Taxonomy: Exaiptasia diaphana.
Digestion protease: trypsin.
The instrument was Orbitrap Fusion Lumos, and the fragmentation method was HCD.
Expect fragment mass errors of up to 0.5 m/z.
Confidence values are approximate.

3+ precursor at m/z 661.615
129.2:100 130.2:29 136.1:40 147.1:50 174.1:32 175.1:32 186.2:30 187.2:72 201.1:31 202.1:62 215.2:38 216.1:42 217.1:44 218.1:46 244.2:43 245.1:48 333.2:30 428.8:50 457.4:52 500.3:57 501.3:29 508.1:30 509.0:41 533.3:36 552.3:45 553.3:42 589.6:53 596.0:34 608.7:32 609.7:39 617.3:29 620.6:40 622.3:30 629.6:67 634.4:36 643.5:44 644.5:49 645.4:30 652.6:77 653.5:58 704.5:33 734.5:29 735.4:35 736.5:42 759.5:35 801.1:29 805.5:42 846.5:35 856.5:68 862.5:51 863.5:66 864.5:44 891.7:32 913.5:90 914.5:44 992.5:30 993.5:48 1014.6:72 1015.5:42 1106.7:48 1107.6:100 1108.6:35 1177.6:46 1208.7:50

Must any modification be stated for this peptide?
No, none.

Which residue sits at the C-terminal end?
R = arginine.

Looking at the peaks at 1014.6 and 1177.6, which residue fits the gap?
The spacing comes out at 163.0. That corresponds to tyrosine (Y), residue mass 163.1.

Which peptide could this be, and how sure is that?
{"NSGSTETEYTGPSGDHTSR": "99%"}

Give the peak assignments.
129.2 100 ?
130.2 29 ?
136.1 40 imm(Y)
147.1 50 ?
174.1 32 a2
175.1 32 y1
186.2 30 ?
187.2 72 ?
201.1 31 ?
202.1 62 b2
215.2 38 ?
216.1 42 ?
217.1 44 ?
218.1 46 ?
244.2 43 ?
245.1 48 ?
333.2 30 y10-H2O+++ or y10-NH3+++
428.8 50 ?
457.4 52 y9++
500.3 57 y4
501.3 29 ?
508.1 30 y10++
509.0 41 ?
533.3 36 ?
552.3 45 ?
553.3 42 ?
589.6 53 y11++
596.0 34 ?
608.7 32 ?
609.7 39 ?
617.3 29 ?
620.6 40 ?
622.3 30 ?
629.6 67 ?
634.4 36 ?
643.5 44 ?
644.5 49 ?
645.4 30 ?
652.6 77 ?
653.5 58 ?
704.5 33 y13++
734.5 29 ?
735.4 35 ?
736.5 42 ?
759.5 35 y7
801.1 29 ?
805.5 42 ?
846.5 35 ?
856.5 68 y8
862.5 51 ?
863.5 66 ?
864.5 44 ?
891.7 32 y17++
913.5 90 y9
914.5 44 y9 M+1
992.5 30 ?
993.5 48 ?
1014.6 72 y10
1015.5 42 y10 M+1
1106.7 48 ?
1107.6 100 ?
1108.6 35 ?
1177.6 46 y11
1208.7 50 ?

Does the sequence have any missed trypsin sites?
Zero missed sites.

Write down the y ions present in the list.
y1, y4, y7, y8, y9, y10, y11, y13 and y17.

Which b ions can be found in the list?
b2.